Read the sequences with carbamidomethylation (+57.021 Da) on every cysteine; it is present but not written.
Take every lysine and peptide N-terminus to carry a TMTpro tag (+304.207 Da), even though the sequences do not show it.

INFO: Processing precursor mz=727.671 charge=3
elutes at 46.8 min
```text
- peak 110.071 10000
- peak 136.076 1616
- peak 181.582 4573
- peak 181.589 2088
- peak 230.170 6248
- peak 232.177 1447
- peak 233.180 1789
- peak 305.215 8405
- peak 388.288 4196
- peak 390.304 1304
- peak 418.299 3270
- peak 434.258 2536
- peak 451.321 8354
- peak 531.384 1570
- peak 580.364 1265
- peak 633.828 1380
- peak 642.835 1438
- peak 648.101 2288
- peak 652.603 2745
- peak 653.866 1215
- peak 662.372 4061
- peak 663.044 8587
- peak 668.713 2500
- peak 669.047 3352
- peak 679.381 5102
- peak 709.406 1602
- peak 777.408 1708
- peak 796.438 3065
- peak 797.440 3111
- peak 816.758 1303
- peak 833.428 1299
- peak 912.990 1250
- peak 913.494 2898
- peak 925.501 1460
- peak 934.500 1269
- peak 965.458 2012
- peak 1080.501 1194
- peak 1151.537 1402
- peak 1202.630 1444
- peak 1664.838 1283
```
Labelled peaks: 110.071 -> Imm-H, 305.215 -> whole tag, 434.258 -> b1, 451.321 -> y1, 580.364 -> y2, 709.406 -> y3, 796.438 -> y4, 797.440 -> y4 M+1, 965.458 -> b6-98
First choice: EFS[Phospho]EADNAHSEEK
Confidence: 0.99
Mods: phosphorylation on S3
Formula: C77[13C]14H140N19[15N]4O36P
Calculated mass: 2179.9920 Da
Intensity explained: 34%
Backbone bonds with an ion: 5 of 12
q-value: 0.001
Species: Plasmodium falciparum
Neutral mass: 2179.991 Da
Order not shown by the fragments: F2-H9

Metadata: Sample from Plasmodium falciparum 3D7. Sample conditions: strain: 3D7; material: schizonts; treatment: compound 2 for 2 h then washout for 15 min; extract: phosphopeptides (SMOAC TiO2 and Fe-NTA), high pH reversed-phase fraction; tmt mix: PKG-GFP control, pkg T695A and pkg T695E lines (rapamycin treated), 3 biological x 2 technical replicates; fraction: 4. Proteolysis was carried out with trypsin. Spectra were acquired by HCD fragmentation; the instrument was Orbitrap Eclipse.